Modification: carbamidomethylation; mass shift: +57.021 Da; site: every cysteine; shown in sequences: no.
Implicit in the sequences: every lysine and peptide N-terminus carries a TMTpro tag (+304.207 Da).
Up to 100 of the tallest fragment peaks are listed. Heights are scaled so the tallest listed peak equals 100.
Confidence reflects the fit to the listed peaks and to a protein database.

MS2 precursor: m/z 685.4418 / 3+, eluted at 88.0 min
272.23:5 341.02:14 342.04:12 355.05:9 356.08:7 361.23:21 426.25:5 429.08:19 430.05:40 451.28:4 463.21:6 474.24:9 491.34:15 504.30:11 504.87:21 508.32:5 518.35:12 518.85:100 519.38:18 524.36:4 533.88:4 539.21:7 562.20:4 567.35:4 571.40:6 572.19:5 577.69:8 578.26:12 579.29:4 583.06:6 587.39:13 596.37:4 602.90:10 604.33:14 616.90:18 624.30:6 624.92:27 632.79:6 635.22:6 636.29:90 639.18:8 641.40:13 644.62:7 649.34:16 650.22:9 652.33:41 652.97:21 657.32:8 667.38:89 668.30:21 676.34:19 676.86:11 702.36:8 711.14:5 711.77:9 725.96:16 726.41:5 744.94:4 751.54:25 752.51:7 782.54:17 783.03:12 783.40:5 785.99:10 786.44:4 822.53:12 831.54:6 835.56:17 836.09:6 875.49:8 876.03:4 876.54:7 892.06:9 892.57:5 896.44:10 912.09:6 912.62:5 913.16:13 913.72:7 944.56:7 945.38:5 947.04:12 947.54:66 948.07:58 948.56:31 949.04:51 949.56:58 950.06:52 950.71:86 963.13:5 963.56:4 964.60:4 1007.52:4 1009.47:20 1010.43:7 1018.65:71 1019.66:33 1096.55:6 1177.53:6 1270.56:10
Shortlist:
1. WLKPVAPAVVLPR (prob. 99%)
Mods: only the fixed ones
Chemical formula: C87[13C]14H166N20[15N]4O20
Precursor error: -1.2 ppm
Matched intensity: 25%
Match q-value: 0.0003
Protein's organism: Streptomyces formicae
Neutral mass: 2053.304 Da
Explained peaks: 272.23 -> y2, 463.21 -> a1, 491.34 -> b1, 518.85 -> b3²⁺, 604.33 -> b2, 616.90 -> b5²⁺, 652.33 -> b6²⁺, 725.96 -> y11²⁺, 751.54 -> y7, 752.51 -> y7 isotope, 782.54 -> y12²⁺, 785.99 -> b9²⁺, 822.53 -> y8, 835.56 -> b10²⁺, 892.06 -> b11²⁺, 1018.65 -> y10, 1019.66 -> y10 isotope

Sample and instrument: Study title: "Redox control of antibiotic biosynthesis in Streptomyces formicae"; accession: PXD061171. Sample: Streptomyces formicae. Recorded for this sample: material: whole-cell biomass; medium: SFM agar; time: 5 days growth. Protein digestion was performed with trypsin. The mass spectrometer used was Orbitrap Eclipse, with CID as the fragmentation method. Fragments were measured at unit resolution, so match them within 0.5 m/z.